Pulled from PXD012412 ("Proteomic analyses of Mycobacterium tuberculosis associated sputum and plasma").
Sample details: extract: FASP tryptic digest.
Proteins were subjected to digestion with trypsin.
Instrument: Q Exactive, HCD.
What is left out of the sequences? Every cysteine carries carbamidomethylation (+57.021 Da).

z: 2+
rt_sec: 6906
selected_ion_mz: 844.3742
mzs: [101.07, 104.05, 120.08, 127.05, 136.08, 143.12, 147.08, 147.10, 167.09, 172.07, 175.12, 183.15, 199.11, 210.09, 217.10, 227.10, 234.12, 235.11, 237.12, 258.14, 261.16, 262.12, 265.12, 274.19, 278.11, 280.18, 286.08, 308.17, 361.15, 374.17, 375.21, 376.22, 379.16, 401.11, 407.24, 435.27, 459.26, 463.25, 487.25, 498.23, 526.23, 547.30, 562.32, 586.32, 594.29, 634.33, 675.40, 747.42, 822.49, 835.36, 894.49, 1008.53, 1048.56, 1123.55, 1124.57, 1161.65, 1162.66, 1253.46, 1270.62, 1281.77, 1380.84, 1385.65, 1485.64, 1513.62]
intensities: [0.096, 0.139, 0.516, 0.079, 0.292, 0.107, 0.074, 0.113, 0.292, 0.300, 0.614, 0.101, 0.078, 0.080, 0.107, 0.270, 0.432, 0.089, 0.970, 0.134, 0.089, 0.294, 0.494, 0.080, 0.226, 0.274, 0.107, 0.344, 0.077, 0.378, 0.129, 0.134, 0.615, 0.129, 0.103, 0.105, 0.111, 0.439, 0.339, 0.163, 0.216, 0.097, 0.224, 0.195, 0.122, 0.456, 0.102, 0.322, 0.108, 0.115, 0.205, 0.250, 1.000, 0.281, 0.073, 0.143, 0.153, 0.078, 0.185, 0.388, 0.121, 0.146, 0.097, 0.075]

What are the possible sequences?
GNMDFDNFISCLVR (confidence 90%)

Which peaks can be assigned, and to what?
104.05 [Imm-M], 120.08 [Imm-F], 172.07 [b2], 175.12 [y1], 274.19 [y2], 286.08 [b3-NH3], 361.15 [ISC internal], 401.11 [b4-NH3], 547.30 [y4], 634.33 [y5], 747.42 [y6], 894.49 [y7], 1008.53 [y8], 1123.55 [y9], 1270.62 [y10], 1385.65 [y11]